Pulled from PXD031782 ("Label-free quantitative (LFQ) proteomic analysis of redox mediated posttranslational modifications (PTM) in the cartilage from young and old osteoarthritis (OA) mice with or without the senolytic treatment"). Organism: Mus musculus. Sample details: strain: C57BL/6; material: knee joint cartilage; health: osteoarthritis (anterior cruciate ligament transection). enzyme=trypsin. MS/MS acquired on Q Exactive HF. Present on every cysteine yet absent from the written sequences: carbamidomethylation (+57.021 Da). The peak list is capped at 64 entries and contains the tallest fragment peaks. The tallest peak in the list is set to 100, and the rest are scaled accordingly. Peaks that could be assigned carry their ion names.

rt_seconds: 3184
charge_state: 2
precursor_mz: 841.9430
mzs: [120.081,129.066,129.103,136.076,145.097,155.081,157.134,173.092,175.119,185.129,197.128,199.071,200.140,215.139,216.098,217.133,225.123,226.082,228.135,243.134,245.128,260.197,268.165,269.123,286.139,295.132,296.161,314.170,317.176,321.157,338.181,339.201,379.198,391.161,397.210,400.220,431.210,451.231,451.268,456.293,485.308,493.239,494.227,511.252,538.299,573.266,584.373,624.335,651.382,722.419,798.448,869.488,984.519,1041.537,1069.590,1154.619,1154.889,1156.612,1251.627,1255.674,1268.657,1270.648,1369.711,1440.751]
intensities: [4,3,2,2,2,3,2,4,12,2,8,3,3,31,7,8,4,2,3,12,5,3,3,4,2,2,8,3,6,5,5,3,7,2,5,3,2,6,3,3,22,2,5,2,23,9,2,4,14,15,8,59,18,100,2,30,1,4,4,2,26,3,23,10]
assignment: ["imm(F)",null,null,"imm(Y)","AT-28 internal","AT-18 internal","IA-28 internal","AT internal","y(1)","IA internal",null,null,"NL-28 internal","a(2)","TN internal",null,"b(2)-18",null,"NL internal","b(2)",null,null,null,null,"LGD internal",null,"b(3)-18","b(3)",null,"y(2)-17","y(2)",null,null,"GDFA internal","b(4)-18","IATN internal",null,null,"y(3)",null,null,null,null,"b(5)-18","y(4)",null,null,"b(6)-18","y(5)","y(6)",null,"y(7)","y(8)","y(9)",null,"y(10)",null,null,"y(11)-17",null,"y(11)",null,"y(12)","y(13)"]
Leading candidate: EIATNLGDFAISLYR
Confidence: 99%
Also possible: none in contention
Calculated mass: 1681.8675 Da; Precursor mass error: +2.3 ppm; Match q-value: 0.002; Observed mass: 1681.871 Da; Residues the ladder does not order: E1-I2